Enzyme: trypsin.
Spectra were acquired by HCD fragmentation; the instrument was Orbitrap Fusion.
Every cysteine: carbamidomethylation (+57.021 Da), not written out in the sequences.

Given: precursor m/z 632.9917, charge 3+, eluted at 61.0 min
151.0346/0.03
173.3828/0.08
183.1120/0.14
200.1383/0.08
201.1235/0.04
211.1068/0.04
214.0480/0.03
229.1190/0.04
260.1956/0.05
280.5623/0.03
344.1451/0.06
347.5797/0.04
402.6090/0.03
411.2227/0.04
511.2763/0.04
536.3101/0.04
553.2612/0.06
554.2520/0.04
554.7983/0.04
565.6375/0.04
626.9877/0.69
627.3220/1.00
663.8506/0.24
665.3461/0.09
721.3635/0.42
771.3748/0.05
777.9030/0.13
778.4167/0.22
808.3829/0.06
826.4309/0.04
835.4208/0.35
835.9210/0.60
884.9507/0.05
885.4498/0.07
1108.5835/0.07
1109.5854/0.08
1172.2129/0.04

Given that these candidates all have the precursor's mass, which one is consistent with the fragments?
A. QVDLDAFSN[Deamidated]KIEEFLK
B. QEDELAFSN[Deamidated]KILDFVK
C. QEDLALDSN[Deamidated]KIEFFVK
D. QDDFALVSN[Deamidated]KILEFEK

Which one? A, QVDLDAFSN[Deamidated]KIEEFLK. Matches among the b and y ions: 11 for A, 1 for B, 1 for C and 5 for D.

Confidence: strong, 95%
Assignments: 200.1383 a(2) | 201.1235 int DL-CO | 211.1068 b(2)-NH3 | 229.1190 int DL | 260.1956 y(2) | 344.1451 int DLD | 511.2763 y(8)++ | 536.3101 y(4) | 553.2612 b(5)-H2O | 554.2520 b(5)-NH3 | 554.7983 y(9)++ | 626.9877 precursor-H2O+++ | 627.3220 precursor-NH3+++ | 663.8506 y(11)++ | 665.3461 y(5) | 721.3635 y(12)++ | 771.3748 b(7)-H2O | 777.9030 y(13)++ | 835.4208 y(14)++ | 835.9210 y(14)++ iso1 | 884.9507 y(15)++ | 885.4498 y(15)++ iso1 | 1108.5835 y(9) | 1109.5854 y(9) iso1